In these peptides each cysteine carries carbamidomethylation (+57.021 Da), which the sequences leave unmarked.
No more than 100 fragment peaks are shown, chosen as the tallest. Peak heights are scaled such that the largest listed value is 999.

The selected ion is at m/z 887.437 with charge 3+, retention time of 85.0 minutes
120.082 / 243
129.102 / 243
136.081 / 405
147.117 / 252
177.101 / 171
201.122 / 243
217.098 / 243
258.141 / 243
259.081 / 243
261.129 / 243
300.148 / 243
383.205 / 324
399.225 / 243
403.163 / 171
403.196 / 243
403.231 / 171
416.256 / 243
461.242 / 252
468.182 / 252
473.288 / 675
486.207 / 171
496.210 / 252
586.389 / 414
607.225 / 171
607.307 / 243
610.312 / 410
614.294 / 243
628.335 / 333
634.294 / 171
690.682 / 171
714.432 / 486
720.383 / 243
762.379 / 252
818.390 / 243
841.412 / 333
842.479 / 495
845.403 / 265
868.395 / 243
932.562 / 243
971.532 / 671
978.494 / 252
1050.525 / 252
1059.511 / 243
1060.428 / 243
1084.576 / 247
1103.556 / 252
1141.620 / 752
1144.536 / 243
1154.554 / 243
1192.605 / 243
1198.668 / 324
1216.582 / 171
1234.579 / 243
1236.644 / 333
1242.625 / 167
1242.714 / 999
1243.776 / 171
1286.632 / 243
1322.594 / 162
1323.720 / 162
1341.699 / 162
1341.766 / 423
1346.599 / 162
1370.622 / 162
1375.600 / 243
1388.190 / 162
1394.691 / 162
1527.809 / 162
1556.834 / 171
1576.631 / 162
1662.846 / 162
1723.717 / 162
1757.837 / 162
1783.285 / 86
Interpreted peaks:
416.256,y3 +QLR
473.288,y4 +G
714.432,y6 +QL
842.479,y7 +Q
971.532,y8 +E
1141.620,y10 +GL
1341.766,y12 +VT
1060.428,b9
1323.720,y12-H2O
Candidates, best first:
* YSSM[Oxidation]LNGYQMQVTGLEQQLGQLR	favoured, 75%
* YSSMLNGYQM[Oxidation]QVTGLEQQLGQLR	outside chance, 15%
Same sequence; the site is what is uncertain.
Neutral mass: 2659.289 Da

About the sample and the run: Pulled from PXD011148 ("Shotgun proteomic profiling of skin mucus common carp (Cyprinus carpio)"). Sample source (organism): Cyprinus carpio. Mucus solubilized in urea/thiourea/CHAPS lysis buffer, sonicated; 1D SDS-PAGE, silver staining, in-gel trypsin digestion; nano-LC on a 25 cm PepMap C18 column, TripleTOF 5600+ with IDA library runs and SWATH quantification. Conditions of this sample: material: skin mucus; treatment: Ichthyophthirius multifiliis exposure by cohabitation; time: 9 days post-exposure; group: exposed 9 days. The proteins were cleaved with trypsin. Instrument used: TripleTOF 5600.